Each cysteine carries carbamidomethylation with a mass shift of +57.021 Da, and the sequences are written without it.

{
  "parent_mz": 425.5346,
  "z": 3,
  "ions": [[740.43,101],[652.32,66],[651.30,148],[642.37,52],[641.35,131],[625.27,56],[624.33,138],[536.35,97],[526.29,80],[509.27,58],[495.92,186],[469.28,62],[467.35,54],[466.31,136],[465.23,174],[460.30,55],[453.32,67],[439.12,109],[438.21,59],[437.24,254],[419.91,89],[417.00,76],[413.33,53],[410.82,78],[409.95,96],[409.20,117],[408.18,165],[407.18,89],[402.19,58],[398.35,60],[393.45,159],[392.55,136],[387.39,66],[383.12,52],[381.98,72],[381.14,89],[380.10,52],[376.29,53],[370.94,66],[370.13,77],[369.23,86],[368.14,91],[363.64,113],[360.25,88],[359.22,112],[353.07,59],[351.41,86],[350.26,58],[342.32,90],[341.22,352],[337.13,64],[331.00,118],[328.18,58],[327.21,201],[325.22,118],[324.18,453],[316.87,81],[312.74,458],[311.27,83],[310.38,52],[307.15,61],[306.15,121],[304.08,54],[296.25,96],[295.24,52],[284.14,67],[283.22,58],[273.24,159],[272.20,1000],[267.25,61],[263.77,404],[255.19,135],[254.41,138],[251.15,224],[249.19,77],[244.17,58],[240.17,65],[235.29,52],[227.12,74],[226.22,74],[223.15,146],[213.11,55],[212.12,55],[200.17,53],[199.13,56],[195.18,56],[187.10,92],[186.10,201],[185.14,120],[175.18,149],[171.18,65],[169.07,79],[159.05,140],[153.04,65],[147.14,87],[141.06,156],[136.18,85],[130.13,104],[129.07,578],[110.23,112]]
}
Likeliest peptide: GEHLVDGKS[Phospho]PR (99%)
Modified residues: phosphorylation on S9; Molecular formula: C50H84N17O20P; Matched intensity: 39%; Backbone bonds with an ion: 7 of 10; Observed mass: 1273.582 Da
Annotated peaks:
110.23 → H immonium
169.07 → b2-H2O
171.18 → y3-H3PO4^2
175.18 → y1
263.77 → y5-H3PO4^2
272.20 → y2
306.15 → b3-H2O
312.74 → y5^2
324.18 → b3
341.22 → y3-H3PO4
437.24 → b4
438.21 → b4 13C
439.12 → y3
453.32 → b9-H3PO4^2
469.28 → y4-H3PO4
495.92 → y9-H3PO4^2
536.35 → b5
624.33 → y5
625.27 → y5 13C
641.35 → y6-H3PO4
642.37 → y6-H3PO4 13C
651.30 → b6
652.32 → b6 13C
740.43 → y7-H3PO4

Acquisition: The origin of the sample is Homo sapiens. Mass spectrometer: Orbitrap Fusion Lumos. Fragment tolerance: 0.5 m/z.